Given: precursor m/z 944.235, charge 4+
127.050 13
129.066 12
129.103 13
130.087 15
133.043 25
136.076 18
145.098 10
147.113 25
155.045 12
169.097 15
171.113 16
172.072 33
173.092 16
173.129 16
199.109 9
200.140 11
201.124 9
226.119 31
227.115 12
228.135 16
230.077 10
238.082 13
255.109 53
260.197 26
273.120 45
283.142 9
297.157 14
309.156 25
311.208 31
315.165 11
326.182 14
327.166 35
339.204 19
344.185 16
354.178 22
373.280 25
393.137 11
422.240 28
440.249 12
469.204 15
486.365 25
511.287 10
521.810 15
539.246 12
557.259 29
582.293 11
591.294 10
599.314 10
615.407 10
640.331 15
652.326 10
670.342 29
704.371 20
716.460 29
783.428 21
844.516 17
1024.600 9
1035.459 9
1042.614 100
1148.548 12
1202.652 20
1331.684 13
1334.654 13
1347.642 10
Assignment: GNTVNLSVGYSHPVEHQLPAGITAEC(+57.02)PTQTEILLK [probable, 90%]
Elemental formula: C165H265N45O54S; Monoisotopic mass: 3772.9094 Da; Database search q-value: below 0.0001; From protein: Large ribosomal subunit protein uL6 (rplF, B4F1J9); Species: Proteus mirabilis; Observed mass: 3772.911 Da
What each peak is:
129.066: internal AG
129.103: y1-H2O
130.087: y1-NH3
133.043: C(cam) immonium
136.076: Y immonium
145.098: internal TA-CO
147.113: y1
155.045: b2-NH3
169.097: internal PA
171.113: internal GI
172.072: b2
173.092: internal TA
173.129: internal TV-CO
199.109: internal PT
200.140: internal NL-CO
201.124: internal TV
226.119: internal PAG
228.135: internal NL
255.109: b3-H2O
260.197: y2
273.120: b3
297.157: internal NTV-H2O
309.156: internal PTQ-H2O
315.165: internal NTV
327.166: internal PTQ
339.204: internal QLP
354.178: b4-H2O
373.280: y3
440.249: internal PAGIT
469.204: b5-NH3
486.365: y4
511.287: internal PAGITA
521.810: y9 2+
557.259: internal PTQTE
582.293: b6-NH3
599.314: b6
615.407: y5
670.342: internal PTQTEI
704.371: internal PVEHQL
716.460: y6
844.516: y7
1024.600: y9-H2O
1042.614: y9
1202.652: y10
1331.684: y11

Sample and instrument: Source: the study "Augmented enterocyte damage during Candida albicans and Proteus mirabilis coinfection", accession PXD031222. The study's record names Candida albicans and Proteus mirabilis HI4320. Experimental condition: strain: HI4320; medium: KBM cell culture medium; treatment: none (unconditioned medium); time: 5 h. Proteins were proteolysed with trypsin. Data acquired on Q Exactive HF.